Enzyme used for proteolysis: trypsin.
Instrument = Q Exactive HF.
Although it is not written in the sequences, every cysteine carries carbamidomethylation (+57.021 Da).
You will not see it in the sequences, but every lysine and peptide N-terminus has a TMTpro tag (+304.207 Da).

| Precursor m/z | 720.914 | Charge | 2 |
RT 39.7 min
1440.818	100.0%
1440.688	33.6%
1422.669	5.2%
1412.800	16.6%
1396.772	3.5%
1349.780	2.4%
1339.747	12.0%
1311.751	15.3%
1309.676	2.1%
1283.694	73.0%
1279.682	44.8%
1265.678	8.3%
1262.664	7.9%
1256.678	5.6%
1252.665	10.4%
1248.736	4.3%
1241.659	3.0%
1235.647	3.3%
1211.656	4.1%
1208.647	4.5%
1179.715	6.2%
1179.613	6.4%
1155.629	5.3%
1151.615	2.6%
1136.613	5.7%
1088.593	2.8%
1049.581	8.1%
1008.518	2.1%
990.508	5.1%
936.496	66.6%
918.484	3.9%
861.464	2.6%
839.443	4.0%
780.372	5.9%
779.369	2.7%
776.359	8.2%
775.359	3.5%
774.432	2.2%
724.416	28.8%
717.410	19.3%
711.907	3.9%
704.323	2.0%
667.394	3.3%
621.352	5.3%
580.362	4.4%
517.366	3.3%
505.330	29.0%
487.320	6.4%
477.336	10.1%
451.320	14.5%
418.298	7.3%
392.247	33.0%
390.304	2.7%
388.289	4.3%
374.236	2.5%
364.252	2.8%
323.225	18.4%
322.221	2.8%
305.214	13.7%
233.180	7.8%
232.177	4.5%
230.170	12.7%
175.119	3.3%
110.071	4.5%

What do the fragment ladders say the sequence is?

Precursor m/z 720.914 at 2+ works out to 1439.813 Da neutral mass.

Start at 19.018 (water plus a proton) and follow the y series from the C-terminus:
y1 451.320: +432.302 = K(+304.21)
y2 580.362: +129.042 = E
y3 667.394: +87.032 = S
y4 724.416: +57.022 = G
y5 839.443: +115.027 = D
y6 936.496: +97.053 = P
y7 1049.581: +113.085 = L/I
Subtract the last y ion from the whole peptide (MH+): 391.24 = S with the terminal +304.21

b-ion ladder, read starting at the N-terminus, from a single proton (1.007):
b1 392.247: +391.240 = S with the terminal +304.21
b2 505.330: +113.083 = L/I
b4 717.410: +212.080 = a gap (could be D + P, in either order)
b5 774.432: +57.022 = G
b6 861.464: +87.032 = S
b7 990.508: +129.044 = E
Delta (MH+ - H2O - last b): 432.30 = K(+304.21)

The peptide SIPDGSEK is the match, with a theoretical mass of 1439.812 Da. The mass differences alone cannot distinguish L from I.

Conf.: 99%
Identified fragments: 1440.818 [prec]; 936.496 [y6]; 392.247 [b1]; 505.330 [b2]; 724.416 [y4]; 717.410 [b4]; 451.320 [y1]; 305.214 [intact tag]; 477.336 [a2]; 1049.581 [y7]; 487.320 [b2-H2O]; 990.508 [b7]; 580.362 [y2]; 839.443 [y5]; 918.484 [y6-H2O]; 711.907 [prec-H2O^2]; 667.394 [y3]; 364.252 [a1]; 861.464 [b6]; 774.432 [b5]